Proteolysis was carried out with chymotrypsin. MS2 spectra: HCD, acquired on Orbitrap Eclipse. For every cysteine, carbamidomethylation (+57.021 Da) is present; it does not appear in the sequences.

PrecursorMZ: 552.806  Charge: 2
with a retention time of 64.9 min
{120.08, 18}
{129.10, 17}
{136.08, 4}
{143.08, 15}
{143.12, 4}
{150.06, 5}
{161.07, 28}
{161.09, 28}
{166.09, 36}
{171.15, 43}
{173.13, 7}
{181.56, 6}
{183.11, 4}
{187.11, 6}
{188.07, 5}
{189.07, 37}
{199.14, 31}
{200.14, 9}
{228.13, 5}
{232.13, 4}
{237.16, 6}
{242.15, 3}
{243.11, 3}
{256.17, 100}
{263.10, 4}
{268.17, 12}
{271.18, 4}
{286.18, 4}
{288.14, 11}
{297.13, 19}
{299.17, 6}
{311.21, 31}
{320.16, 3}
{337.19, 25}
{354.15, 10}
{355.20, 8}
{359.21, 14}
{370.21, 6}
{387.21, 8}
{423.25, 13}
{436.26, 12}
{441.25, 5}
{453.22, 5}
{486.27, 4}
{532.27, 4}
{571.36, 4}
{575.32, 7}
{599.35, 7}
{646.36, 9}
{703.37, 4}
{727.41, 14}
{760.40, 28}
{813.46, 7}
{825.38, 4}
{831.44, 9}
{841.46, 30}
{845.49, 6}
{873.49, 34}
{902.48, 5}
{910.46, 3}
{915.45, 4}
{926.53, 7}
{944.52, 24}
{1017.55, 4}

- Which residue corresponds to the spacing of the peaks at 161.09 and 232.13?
  The gap equals 71.04 and corresponds to alanine (A), which has a residue mass of 71.04.

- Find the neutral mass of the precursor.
  In daltons, 1103.597, from (m/z − 1.00728) × 2.

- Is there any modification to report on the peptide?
  No reportable modification.

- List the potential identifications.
  AKDFLAGGIAAA
Posterior probability: 99%

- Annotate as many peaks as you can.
  imm F 120.08, y2-H2O 143.08, y2 161.09, b2-NH3 183.11, b2 200.14, y3 232.13, b5 575.32, b6 646.36, b7 703.37, b8 760.40, a9 845.49, b9 873.49, b10 944.52